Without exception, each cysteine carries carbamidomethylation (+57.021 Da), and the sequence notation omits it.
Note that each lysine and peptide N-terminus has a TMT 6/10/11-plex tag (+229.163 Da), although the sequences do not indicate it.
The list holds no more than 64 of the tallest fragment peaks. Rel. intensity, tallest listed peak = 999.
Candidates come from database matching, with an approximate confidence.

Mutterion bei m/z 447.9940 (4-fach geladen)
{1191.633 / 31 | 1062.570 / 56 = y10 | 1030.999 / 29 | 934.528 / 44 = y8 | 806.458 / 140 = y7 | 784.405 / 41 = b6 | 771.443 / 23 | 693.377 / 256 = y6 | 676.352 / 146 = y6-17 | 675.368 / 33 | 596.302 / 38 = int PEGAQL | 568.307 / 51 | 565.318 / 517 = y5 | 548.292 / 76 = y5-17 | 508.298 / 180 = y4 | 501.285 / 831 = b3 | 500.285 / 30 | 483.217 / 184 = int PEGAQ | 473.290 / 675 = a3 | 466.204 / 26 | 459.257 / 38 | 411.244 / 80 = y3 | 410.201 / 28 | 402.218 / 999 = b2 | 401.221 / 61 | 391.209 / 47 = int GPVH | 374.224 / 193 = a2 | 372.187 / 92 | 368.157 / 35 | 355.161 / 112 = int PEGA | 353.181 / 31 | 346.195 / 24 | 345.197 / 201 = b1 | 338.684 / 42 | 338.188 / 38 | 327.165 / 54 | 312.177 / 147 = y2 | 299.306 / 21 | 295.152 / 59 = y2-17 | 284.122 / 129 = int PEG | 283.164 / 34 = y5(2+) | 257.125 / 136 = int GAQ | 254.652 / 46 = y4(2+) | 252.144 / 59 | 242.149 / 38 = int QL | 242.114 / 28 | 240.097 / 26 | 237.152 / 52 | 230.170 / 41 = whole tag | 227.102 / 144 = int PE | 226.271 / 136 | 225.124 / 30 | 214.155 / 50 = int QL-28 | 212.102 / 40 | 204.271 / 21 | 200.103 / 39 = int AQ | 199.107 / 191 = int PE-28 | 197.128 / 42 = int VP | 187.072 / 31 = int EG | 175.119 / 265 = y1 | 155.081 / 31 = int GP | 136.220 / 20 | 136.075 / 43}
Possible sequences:
1. DGVPEGAQLQGPVHR - 99%
Elemental formula: C74[13C]4H126N23[15N]O24 | Intensity explained: 84% | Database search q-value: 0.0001 | From protein: Y-box-binding protein 3 (YBX3, P16989) | Residues: 269-283 | Species: Homo sapiens | Order taken from the database: P4-E5

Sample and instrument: Sample organism: Homo sapiens. Sample conditions: strain: SaOS-2; material: osteosarcoma cells; tmt mix: MST4 overexpression and empty vector control, three replicates each. Enzyme: trypsin. Spectra were recorded on Orbitrap Fusion using HCD fragmentation.